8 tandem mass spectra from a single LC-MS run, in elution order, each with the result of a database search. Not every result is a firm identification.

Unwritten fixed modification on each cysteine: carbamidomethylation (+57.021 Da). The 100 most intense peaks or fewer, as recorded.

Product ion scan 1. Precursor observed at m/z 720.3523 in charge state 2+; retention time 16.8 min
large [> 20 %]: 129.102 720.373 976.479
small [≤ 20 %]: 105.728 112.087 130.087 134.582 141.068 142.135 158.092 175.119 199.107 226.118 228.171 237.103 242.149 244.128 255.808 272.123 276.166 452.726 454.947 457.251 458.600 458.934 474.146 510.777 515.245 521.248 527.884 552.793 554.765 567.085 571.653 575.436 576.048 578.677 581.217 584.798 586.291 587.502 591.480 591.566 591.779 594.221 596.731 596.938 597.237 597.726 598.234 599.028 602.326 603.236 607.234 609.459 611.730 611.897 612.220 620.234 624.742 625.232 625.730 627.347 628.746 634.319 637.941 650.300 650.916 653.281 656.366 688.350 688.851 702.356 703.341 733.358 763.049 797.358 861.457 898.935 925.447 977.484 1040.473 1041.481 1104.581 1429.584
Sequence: GDVKDKFEAM(+15.99)QR (confidence 90%)
Labelled peaks: imm R-NH3 112.087, y1-NH3 158.092, y1 175.119, a3 244.128, b3 272.123, y4-CH4SO 457.251, b5 515.245, y4 521.248, y9-CH4SO++ 552.793, y9++ 584.798, y5-CH4SO 586.291, y10-CH4SO++ 602.326, y10++ 634.319, y5 650.300, parent-CH4SO++ 688.350, parent-CH4SO++ 13C 688.851, y6-CH4SO 733.358, y6 797.358, y7-CH4SO 861.457, y7 925.447, y8-CH4SO 976.479, y8-CH4SO 13C 977.484, y8 1040.473, y8 13C 1041.481, y9-CH4SO 1104.581

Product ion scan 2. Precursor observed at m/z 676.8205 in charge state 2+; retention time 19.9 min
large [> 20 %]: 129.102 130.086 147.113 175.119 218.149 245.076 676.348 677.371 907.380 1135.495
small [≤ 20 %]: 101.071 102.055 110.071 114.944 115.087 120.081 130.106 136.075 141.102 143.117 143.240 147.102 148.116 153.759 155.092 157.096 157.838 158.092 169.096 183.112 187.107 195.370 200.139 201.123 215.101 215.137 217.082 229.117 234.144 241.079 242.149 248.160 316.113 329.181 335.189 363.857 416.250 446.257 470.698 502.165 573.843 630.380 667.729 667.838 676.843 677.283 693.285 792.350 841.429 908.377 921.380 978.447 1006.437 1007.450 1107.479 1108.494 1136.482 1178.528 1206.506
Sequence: VDEERYDVEAK (confidence 99%)
Labelled peaks: imm E 102.055, y1-H2O 129.102, y1-NH3 130.086, y1-H2O 13C 130.106, imm Y 136.075, y1 147.113, y1 13C 148.116, a2 187.107, y2-H2O 200.139, y2-NH3 201.123, b2 215.101, internal DE-CO 217.082, y2 218.149, internal VE 229.117, internal DE 245.076, y3-H2O 329.181, y4 446.257, b6 792.350, b7 907.380, b7 13C 908.377, a8 978.447, b8 1006.437, b9 1135.495, a10 1178.528, b10 1206.506

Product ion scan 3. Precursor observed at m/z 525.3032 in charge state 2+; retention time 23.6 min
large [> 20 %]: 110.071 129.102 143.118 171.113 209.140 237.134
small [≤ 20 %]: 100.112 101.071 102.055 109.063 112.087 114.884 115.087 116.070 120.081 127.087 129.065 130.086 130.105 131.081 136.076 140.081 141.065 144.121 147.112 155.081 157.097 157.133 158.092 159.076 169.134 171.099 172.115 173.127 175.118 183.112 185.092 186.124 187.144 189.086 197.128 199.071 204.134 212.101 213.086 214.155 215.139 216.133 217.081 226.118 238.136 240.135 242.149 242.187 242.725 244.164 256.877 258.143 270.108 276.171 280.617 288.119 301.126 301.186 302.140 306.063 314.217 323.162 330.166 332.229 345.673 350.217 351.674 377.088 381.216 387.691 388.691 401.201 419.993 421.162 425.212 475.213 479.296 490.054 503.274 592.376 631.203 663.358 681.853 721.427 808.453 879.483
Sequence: AVASEIFKGK (confidence 99%)
Labelled peaks: imm E 102.055, imm F 120.081, y1-H2O 129.102, y1-NH3 130.086, y1-H2O 13C 130.105, a2 143.118, a2 13C 144.121, y1 147.112, b2 171.113, b2 13C 172.115, y2-H2O 186.124, y2 204.134, a3 214.155, internal VAS-H2O 240.135, b3 242.149, internal VAS 258.143, internal ASE-H2O 270.108, internal ASE 288.119, y3-H2O 314.217, internal SEI 330.166, y3 332.229, internal ASEI 401.201, y4 479.296, y5 592.376, y6 721.427, y7 808.453, y8 879.483

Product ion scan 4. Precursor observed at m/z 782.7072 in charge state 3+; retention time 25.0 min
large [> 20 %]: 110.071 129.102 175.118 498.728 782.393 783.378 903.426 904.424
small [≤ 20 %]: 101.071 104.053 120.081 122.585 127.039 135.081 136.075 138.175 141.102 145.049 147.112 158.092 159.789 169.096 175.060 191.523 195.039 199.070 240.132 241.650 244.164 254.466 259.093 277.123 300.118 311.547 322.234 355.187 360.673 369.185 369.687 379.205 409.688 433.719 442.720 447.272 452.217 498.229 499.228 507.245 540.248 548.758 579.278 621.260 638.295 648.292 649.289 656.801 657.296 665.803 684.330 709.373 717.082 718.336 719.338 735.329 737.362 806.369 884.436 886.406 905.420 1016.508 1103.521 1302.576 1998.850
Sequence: QTDRHVFETESLPASNQSSGR (confidence 90%)
Labelled peaks: a1 101.071, imm H 110.071, imm F 120.081, internal PA-CO 141.102, y1-NH3 158.092, internal PA 169.096, y1 175.118, b6-NH3++ 360.673, b6++ 369.185, b6++ 13C 369.687, b7-H2O++ 433.719, b7++ 442.720, y9++ 452.217, b8-H2O++ 498.229, b8-NH3++ 498.728, b8-NH3++ 13C 499.228, b8++ 507.245, b9-H2O++ 548.758, b5 638.295, b11-H2O++ 656.801, b11++ 665.803, a6 709.373, y7 735.329, b6 737.362, y8 806.369, b7 884.436, y9-NH3 886.406, y9 903.426, y9 13C 904.424, y9 13C2 905.420, y10 1016.508

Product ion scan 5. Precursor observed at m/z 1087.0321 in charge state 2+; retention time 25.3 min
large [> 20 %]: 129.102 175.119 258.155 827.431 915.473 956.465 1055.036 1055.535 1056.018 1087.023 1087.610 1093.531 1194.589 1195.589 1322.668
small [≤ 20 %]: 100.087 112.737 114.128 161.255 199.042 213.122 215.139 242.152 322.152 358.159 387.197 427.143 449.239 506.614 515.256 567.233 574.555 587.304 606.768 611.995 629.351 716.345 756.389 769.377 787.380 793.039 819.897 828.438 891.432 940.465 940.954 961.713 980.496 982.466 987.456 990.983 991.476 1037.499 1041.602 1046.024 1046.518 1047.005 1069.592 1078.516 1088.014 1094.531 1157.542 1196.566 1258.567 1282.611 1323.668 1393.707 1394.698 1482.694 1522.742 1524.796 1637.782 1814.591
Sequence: KTLEDEAKTHEAQIQEM(+15.99)R (confidence 90%)
Labelled peaks: y1 175.119, b2-NH3 213.122, y2-CH4SO 258.155, y2 322.152, internal LED 358.159, y3-CH4SO 387.197, y4-CH4SO 515.256, b5 587.304, b6 716.345, b7-H2O 769.377, b7 787.380, y7-CH4SO 827.431, y7-CH4SO 13C 828.438, y7 891.432, b8 915.473, b17-H2O++ 990.983, b17-H2O++ 13C 991.476, parent-NH3++ 1078.516, parent++ 1087.023, y9-CH4SO 1093.531, y9-CH4SO 13C 1094.531, y9 1157.542, y10-CH4SO 1194.589, y10-CH4SO 13C 1195.589, y10 1258.567, b11 1282.611, y11-CH4SO 1322.668, y11-CH4SO 13C 1323.668, y12-CH4SO 1393.707, y14-CH4SO 1637.782

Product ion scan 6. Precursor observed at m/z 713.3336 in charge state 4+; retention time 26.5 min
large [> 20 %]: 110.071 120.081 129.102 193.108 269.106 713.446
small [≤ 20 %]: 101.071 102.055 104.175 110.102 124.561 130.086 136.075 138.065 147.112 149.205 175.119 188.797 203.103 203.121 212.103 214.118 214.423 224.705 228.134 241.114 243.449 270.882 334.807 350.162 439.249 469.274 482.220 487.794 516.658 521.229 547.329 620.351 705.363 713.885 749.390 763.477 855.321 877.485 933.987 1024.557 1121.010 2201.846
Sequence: HMVNEEDENQDRETVFKEYRPGK (confidence 90%)
Labelled peaks: imm Q 101.071, imm E 102.055, imm H 110.071, imm F 120.081, y1-H2O 129.102, y1-NH3 130.086, imm Y 136.075, y1 147.112, internal VN 214.118, a2 241.114, b2 269.106, b3-H2O 350.162, y7++ 439.249, b4 482.220, y5 620.351, y6 749.390, b7 855.321, y7 877.485, y15++ 933.987, y8 1024.557

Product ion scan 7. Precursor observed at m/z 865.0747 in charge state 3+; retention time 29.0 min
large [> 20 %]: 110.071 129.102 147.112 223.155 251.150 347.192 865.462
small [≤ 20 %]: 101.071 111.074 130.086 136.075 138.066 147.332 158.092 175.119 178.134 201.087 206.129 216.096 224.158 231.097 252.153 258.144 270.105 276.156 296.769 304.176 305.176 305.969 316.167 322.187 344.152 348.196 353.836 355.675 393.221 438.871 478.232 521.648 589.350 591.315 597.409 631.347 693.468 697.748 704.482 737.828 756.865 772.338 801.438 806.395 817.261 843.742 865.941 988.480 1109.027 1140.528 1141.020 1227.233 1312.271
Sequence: HLAAENRLTEM(+15.99)ETM(+15.99)QSQLMAEK (confidence 90%)
Labelled peaks: imm Q 101.071, imm H 110.071, imm H 13C 111.074, y1-H2O 129.102, y1-NH3 130.086, y1 147.112, internal AE 201.087, internal QS 216.096, a2 223.155, a2 13C 224.158, internal TE 231.097, b2 251.150, b2 13C 252.153, y2-H2O 258.144, y2 276.156, b3-H2O 304.176, b3-H2O 13C 305.176, internal LMA 316.167, b3 322.187, y3 347.192, y3 13C 348.196, b4 393.221, y4 478.232, y5 591.315, b13++ 756.865, parent-CH4SO+++ 843.742

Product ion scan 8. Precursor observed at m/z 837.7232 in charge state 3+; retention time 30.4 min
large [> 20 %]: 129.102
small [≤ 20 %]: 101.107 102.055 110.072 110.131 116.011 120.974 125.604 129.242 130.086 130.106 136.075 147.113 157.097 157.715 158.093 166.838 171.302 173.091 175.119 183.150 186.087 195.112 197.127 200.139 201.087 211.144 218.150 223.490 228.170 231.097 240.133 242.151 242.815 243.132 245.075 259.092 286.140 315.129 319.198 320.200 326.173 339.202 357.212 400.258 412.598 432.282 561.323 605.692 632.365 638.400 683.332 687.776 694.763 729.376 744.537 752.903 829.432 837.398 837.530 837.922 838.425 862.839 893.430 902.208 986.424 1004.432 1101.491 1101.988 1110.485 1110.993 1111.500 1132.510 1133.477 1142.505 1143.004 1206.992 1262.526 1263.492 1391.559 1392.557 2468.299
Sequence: VKEMTERLEDEEEM(+15.99)NAELTAK (confidence 80%); or VKEM(+15.99)TERLEDEEEMNAELTAK (confidence 10%)
Same sequence; the site is what is uncertain.
Labelled peaks, assuming the first: imm K 101.107, imm E 102.055, y1-H2O 129.102, y1-NH3 130.086, y1-H2O 13C 130.106, y1 147.113, y2-H2O 200.139, b2-NH3 211.144, y2 218.150, b2 228.170, internal NAE 315.129, y3 319.198, y3 13C 320.200, b3-H2O 339.202, b3 357.212, y4 432.282, y5 561.323, y6 632.365, y7-NH3 729.376, y19++ 1142.505, y19++ 13C 1143.004

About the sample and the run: Sample source (organism): Mus musculus. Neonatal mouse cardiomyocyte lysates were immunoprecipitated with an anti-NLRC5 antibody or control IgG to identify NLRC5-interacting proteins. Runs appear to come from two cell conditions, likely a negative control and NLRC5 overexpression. Lysates immunoprecipitated with anti-NLRC5 or rabbit IgG on protein A/G magnetic beads, SDS-PAGE, digestion; nanoLC C18 60 min gradient on Easy nLC 1200, data-dependent acquisition on Q Exactive HF. The protease here was trypsin. Data were collected with HCD fragmentation on Q Exactive HF.